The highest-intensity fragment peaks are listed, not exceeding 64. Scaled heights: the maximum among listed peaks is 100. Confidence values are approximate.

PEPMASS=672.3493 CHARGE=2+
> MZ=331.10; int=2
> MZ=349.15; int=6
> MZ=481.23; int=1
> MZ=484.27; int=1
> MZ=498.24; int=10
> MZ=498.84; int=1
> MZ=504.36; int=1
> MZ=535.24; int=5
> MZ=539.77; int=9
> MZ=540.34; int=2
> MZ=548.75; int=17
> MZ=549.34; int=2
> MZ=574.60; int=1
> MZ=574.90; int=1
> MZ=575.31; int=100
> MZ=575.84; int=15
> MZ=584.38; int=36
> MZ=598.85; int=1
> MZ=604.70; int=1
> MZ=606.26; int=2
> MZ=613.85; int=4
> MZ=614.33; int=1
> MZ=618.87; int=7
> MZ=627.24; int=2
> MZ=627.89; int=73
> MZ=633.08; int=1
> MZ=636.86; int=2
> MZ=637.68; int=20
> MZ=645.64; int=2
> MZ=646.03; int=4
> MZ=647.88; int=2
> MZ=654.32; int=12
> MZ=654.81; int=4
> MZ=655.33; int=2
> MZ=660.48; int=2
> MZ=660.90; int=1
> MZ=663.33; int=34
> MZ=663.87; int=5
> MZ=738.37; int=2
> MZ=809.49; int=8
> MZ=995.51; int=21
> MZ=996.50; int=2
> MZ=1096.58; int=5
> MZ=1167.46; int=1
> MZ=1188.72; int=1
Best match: [TMTpro]-AQYAAWTASA
Match probability: 99%
PTMs: a TMTpro tag on the N-terminus
Elemental formula: C55[13C]7H91N13[15N]2O18
Theoretical neutral mass: 1342.6842 Da
Explained intensity: 19%
Backbone bonds with an ion: 4 of 9
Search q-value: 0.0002
From protein: Urease accessory protein UreG (ureG, A0A291Q0X2)
Residues whose order the peaks leave open: A1-A4, A8-A10
Assignments:
y4 349.15
y5 535.24
precursor-H2O^2+ 663.33
b4 738.37
b5 809.49
b6 995.51
b6 isotope 996.50
b7 1096.58

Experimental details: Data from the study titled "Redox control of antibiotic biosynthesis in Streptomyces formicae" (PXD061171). Sample species: Streptomyces formicae. Sample details: material: whole-cell biomass; medium: SFM agar; time: 5 days growth. The peptides come from proteins digested with trypsin. Spectra were acquired by CID fragmentation; the instrument was Orbitrap Eclipse. Fragment m/z values are accurate only to about 0.5.